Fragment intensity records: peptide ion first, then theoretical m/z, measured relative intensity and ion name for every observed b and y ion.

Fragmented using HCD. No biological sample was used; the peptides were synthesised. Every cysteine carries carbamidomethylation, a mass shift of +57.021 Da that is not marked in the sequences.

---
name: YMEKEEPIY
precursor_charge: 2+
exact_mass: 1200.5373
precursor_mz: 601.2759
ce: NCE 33
mz: [1038.481, 1020.471, 810.334, 681.291, 650.303, 552.249, 521.261, 454.197, 424.154, 405.671, 392.218, 295.165, 295.111, 182.081]
intensity: [0.056, 0.163, 0.780, 0.219, 0.015, 0.079, 0.029, 0.417, 0.145, 0.062, 0.224, 0.113, 0.314, 1.000]
annotation: ["y8", "b8", "b6", "b5", "y5", "b4", "y4", "b7^2", "b3", "b6^2", "y3", "y2", "b2", "y1"]

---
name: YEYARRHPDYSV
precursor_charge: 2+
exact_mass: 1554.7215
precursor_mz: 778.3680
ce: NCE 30
mz: [839.416, 719.829, 717.320, 676.313, 632.315, 594.781, 580.261, 550.783, 488.741]
intensity: [0.043, 0.049, 0.055, 0.029, 0.258, 1.000, 0.068, 0.021, 0.041]
annotation: ["b6", "b11^2", "y6", "b10^2", "y10^2", "b9^2", "y5", "y9^2", "b7^2"]

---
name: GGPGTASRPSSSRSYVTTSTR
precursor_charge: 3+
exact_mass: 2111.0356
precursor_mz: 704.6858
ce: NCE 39
mz: [969.469, 955.459, 918.945, 914.458, 875.429, 836.424, 827.426, 824.906, 774.382, 724.847, 714.857, 684.342, 666.331, 664.362, 643.316, 622.815, 599.800, 579.299, 565.294, 535.783, 464.246, 441.209, 370.172, 363.199, 276.167, 269.124, 212.103, 175.119, 115.050]
intensity: [0.124, 0.275, 0.121, 0.825, 0.060, 0.049, 0.274, 0.101, 0.077, 0.056, 0.912, 0.317, 0.062, 0.343, 0.086, 0.044, 0.239, 0.044, 0.460, 0.056, 0.194, 0.051, 0.073, 0.095, 0.083, 0.218, 0.271, 1.000, 0.082]
annotation: ["b20^2", "b11", "b19^2", "y8", "b18^2", "y15^2", "y7", "b17^2", "b16^2", "b15^2", "y13^2", "b8", "y12^2", "y6", "b14^2", "y11^2", "b13^2", "y10^2", "y5", "y9^2", "y4", "b6", "b5", "y3", "y2", "b4", "b3", "y1", "b2"]

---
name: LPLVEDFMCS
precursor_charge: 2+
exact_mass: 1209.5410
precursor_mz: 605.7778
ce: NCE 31
mz: [945.475, 814.435, 667.366, 552.339, 423.297, 397.121, 324.228, 266.081, 211.144, 106.050]
intensity: [0.194, 0.771, 0.361, 0.112, 0.106, 0.041, 0.100, 1.000, 0.263, 0.173]
annotation: ["b8", "b7", "b6", "b5", "b4", "y3", "b3", "y2", "b2", "y1"]

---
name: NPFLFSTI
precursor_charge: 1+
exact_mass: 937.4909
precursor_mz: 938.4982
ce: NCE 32
mz: [824.455, 706.356, 619.324, 472.255, 359.171, 320.182, 212.103, 132.102]
intensity: [0.021, 0.014, 0.064, 0.298, 1.000, 0.016, 0.367, 0.008]
annotation: ["y7", "b6", "b5", "b4", "b3", "y3", "b2", "y1"]

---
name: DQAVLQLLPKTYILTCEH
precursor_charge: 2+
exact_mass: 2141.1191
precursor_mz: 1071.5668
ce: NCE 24
mz: [1374.709, 1261.625, 1036.477, 1014.053, 935.429, 914.505, 881.509, 864.971, 808.429, 772.366, 768.425, 659.282, 655.341, 546.198, 527.282, 445.150, 414.198, 315.130, 285.119, 244.093, 156.077]
intensity: [0.200, 1.000, 0.102, 0.260, 0.091, 0.086, 0.472, 0.314, 0.122, 0.094, 0.585, 0.211, 0.179, 0.239, 0.250, 0.245, 0.381, 0.318, 0.095, 0.070, 0.524]
annotation: ["y11", "y10", "y8", "y17^2", "y7", "y15^2", "b8", "y14^2", "y13^2", "y6", "b7", "y5", "b6", "y4", "b5", "y3", "b4", "b3", "y2", "b2", "y1"]

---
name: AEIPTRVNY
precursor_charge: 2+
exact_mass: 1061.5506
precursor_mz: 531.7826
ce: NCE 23
mz: [991.521, 881.484, 862.478, 767.441, 749.394, 668.373, 652.341, 551.294, 512.271, 496.264, 441.246, 431.743, 411.224, 395.193, 384.224, 375.201, 334.690, 314.171, 296.124, 201.087, 182.081]
intensity: [0.002, 0.024, 0.093, 0.024, 1.000, 0.011, 0.023, 0.009, 0.002, 0.004, 0.023, 0.469, 0.007, 0.009, 0.001, 0.622, 0.001, 0.457, 0.034, 0.971, 0.044]
annotation: ["y8", "b8", "y7", "b7", "y6", "b6", "y5", "y4", "b5", "y8^2", "b8^2", "y7^2", "b4", "y3", "b7^2", "y6^2", "b6^2", "b3", "y2", "b2", "y1"]

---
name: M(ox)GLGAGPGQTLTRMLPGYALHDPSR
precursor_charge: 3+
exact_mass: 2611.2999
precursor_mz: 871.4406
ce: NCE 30
mz: [1148.087, 1119.576, 1112.548, 1084.057, 1055.547, 999.493, 978.510, 914.480, 863.956, 795.411, 724.374, 694.345, 628.824, 556.778, 446.207, 375.170, 359.204, 318.148, 205.064, 175.119]
intensity: [0.518, 0.128, 0.476, 0.361, 0.297, 0.067, 0.057, 0.066, 0.131, 0.061, 0.056, 0.061, 0.055, 0.205, 0.074, 0.137, 1.000, 0.506, 0.386, 0.166]
annotation: ["y22^2", "y21^2", "y10", "y20^2", "y19^2", "b11", "y17^2", "y16^2", "y15^2", "y7", "y6", "b14^2", "b13^2", "y10^2", "b5", "b4", "y3", "b3", "b2", "y1"]

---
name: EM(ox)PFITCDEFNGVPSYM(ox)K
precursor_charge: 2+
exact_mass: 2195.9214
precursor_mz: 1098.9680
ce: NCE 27
mz: [1920.851, 1676.729, 1563.645, 1556.640, 1462.598, 1457.571, 1400.550, 1302.567, 1286.507, 1187.540, 1139.438, 1058.498, 960.929, 911.429, 895.369, 797.386, 740.365, 735.338, 641.296, 634.291, 544.244, 521.206, 457.212, 374.138, 294.148, 277.085, 147.113]
intensity: [0.031, 0.046, 0.169, 0.028, 0.050, 0.008, 0.009, 0.032, 0.011, 0.028, 0.017, 0.048, 0.218, 0.040, 0.019, 0.088, 0.037, 0.027, 1.000, 0.090, 0.036, 0.108, 0.059, 0.008, 0.064, 0.162, 0.017]
annotation: ["y16", "y14", "y13", "b13", "y12", "b12", "b11", "y11", "b10", "y10", "b9", "y9", "y16^2", "y8", "b7", "y7", "y6", "b6", "y5", "b5", "y4", "b4", "y3", "b3", "y2", "b2", "y1"]

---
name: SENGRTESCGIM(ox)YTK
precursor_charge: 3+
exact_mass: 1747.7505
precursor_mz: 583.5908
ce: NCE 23
mz: [1078.422, 1021.400, 975.427, 888.395, 861.370, 831.367, 774.338, 766.845, 728.365, 709.824, 681.313, 671.343, 669.774, 645.295, 596.257, 558.259, 544.247, 539.715, 511.204, 488.217, 444.701, 431.188, 411.224, 387.672, 364.686, 331.125, 248.160, 217.082, 147.113]
intensity: [0.006, 0.008, 0.036, 0.037, 0.023, 0.040, 0.035, 1.000, 0.126, 0.142, 0.006, 0.025, 0.005, 0.019, 0.014, 0.070, 0.015, 0.014, 0.019, 0.045, 0.038, 0.024, 0.018, 0.027, 0.007, 0.014, 0.007, 0.295, 0.030]
annotation: ["b10", "b9", "y8", "y7", "b8", "y14^2", "b7", "y13^2", "y6", "y12^2", "y11^2", "y5", "b12^2", "b6", "b11^2", "y4", "b5", "b10^2", "b9^2", "y8^2", "y7^2", "b8^2", "y3", "b7^2", "y6^2", "b3", "y2", "b2", "y1"]

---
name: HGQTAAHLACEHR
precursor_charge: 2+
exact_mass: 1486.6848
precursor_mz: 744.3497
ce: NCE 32
mz: [1350.633, 1313.580, 1293.612, 1176.521, 1165.553, 1064.505, 993.468, 922.431, 816.411, 785.372, 675.820, 672.288, 647.309, 601.251, 566.268, 424.194, 323.146, 312.178, 195.088, 175.119]
intensity: [0.227, 0.165, 0.262, 0.349, 0.508, 0.189, 0.489, 0.618, 0.213, 0.315, 1.000, 0.509, 0.254, 0.195, 0.295, 0.156, 0.290, 0.679, 0.700, 0.427]
annotation: ["y12", "b12", "y11", "b11", "y10", "y9", "y8", "y7", "b8", "y6", "y12^2", "y5", "y11^2", "y4", "b6", "b4", "b3", "y2", "b2", "y1"]

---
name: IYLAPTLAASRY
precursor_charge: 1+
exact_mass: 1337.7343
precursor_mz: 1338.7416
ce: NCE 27
mz: [1157.668, 1062.594, 949.510, 914.535, 878.473, 843.497, 772.460, 680.373, 659.376, 567.289, 496.251, 461.276, 425.214, 390.239, 338.182, 277.155]
intensity: [1.000, 0.122, 0.153, 0.192, 0.325, 0.289, 0.311, 0.398, 0.226, 0.190, 0.127, 0.193, 0.107, 0.190, 0.091, 0.130]
annotation: ["b11", "y10", "y9", "b9", "y8", "b8", "b7", "y6", "b6", "y5", "y4", "b4", "y3", "b3", "y2", "b2"]

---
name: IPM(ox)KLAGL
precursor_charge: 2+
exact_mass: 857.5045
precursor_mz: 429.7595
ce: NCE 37
mz: [745.428, 648.375, 501.340, 486.274, 373.217, 364.212, 260.160, 211.144, 189.123, 132.102]
intensity: [0.145, 0.344, 0.578, 0.324, 1.000, 0.045, 0.080, 0.049, 0.546, 0.532]
annotation: ["y7", "y6", "y5", "b4", "y7^2", "b7^2", "y3", "b2", "y2", "y1"]